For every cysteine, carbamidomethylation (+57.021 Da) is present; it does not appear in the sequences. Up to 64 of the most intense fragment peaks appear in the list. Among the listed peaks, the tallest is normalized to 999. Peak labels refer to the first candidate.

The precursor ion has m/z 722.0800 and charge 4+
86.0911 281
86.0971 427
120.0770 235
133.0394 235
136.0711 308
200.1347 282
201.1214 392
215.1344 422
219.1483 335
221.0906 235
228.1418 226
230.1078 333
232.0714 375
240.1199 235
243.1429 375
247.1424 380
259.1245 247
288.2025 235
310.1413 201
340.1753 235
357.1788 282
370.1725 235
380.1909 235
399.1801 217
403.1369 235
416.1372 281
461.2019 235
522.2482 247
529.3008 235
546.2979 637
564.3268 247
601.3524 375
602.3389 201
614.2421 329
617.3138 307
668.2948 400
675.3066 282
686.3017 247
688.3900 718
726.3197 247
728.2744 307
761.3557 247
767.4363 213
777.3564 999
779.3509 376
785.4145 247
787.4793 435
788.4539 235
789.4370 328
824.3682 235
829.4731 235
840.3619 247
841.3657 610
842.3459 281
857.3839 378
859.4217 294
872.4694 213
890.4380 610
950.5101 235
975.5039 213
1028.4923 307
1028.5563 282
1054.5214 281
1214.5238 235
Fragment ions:
546.2979 y5
617.3138 y6 +A
777.3564 y7 +C
890.4380 y8 +I
779.3509 y13^2+
357.1788 b3 +LEN
259.1245 y2-NH3
728.2744 b7-NH3
840.3619 b8-H2O
841.3657 b8-NH3
86.0971 imm L/I
Candidates, best first:
1) LENEGDSLLQTQACLCYICAGNVEK (0.90)
Theoretical neutral mass: 2884.3041 Da; Share of listed intensity explained: 25%; Bonds covered: 6 of 24; Protein: Protein transport protein Sec31A (SEC31A, O94979); Protein positions: 676-700; Order not fixed by the main ion series: L1-N3, E4-Q12, A13-Y17, G21-K25

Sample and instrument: The specimen is from Homo sapiens. The proteins underwent trypsin digestion. Instrument used: TripleTOF 5600.